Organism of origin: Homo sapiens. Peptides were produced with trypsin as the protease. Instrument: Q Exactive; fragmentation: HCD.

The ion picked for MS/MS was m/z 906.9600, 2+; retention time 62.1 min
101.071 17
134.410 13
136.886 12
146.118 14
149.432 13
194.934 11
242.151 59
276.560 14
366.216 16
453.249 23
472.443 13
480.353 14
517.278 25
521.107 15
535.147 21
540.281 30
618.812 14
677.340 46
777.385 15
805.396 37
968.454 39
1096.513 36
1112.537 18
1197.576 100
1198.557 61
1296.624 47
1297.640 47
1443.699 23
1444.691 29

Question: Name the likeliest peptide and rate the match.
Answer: GAIQFVTQYQHSSGQR(+6), 0.99

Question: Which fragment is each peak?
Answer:
101.07	a2
242.15	b3
366.22	y3
453.25	y4
517.28	b5
540.28	y5
677.34	y6
777.39	y13-H2O++
805.40	y7
968.45	y8
1096.51	y9
1197.58	y10
1296.62	y11
1443.70	y12
1444.69	y12 isotope

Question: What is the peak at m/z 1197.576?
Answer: Ion y10 is the peak at m/z 1197.576: the last 10 residues (TQYQHSSGQR), charge 1+.

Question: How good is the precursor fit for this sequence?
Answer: Against the calculated m/z of 906.9578, the error is +2.4 ppm.

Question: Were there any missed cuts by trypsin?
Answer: No missed cleavages.

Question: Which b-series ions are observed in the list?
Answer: b3 and b5.